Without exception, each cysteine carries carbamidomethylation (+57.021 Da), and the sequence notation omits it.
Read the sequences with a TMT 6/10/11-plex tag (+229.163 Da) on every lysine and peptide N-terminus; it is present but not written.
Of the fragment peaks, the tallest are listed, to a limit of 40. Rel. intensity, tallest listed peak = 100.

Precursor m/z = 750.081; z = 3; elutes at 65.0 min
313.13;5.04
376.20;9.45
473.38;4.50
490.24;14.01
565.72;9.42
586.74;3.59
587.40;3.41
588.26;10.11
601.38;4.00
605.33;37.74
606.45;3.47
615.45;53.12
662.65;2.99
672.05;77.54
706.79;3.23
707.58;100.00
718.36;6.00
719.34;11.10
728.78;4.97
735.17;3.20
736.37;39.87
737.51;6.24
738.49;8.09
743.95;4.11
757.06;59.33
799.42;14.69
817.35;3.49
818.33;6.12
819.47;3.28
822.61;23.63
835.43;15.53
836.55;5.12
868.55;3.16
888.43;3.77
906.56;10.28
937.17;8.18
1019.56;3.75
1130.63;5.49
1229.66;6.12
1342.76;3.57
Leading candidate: TLQNISEDVLAVMDNK - very strong, 99%
PTMs: only the fixed ones; Elemental formula: C91[13C]8H168N22[15N]2O32S; Backbone bonds with an ion: 9 of 15; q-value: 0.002; Measured neutral mass: 2247.221 Da; Cleavage: one end was not made by the enzyme
Matched peaks:
376.20: y1
490.24: y2
605.33: y3
736.37: y4
835.43: y5
906.56: y6
1019.56: y7
799.42: b5
1130.63: b8
565.72: b8(2+)
1229.66: b9
615.45: b9(2+)
1342.76: b10
672.05: b10(2+)
707.58: b11(2+)
757.06: b12(2+)
822.61: b13(2+)
937.17: b15(2+)
587.40: y3-H2O
588.26: y3-NH3
718.36: y4-H2O
719.34: y4-NH3
817.35: y5-H2O
818.33: y5-NH3
888.43: y6-H2O
868.55: b6-H2O
737.51: y4 13C
819.47: y5-NH3 13C
836.55: y5 13C

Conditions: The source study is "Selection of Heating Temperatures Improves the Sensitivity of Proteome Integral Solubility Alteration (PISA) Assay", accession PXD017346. The biological material was derived from Homo sapiens. Sample details: material: cell line lysate. Proteins were cut into peptides with trypsin. MS2 spectra: CID, acquired on Orbitrap Fusion. Expect fragment mass errors of up to 0.5 m/z.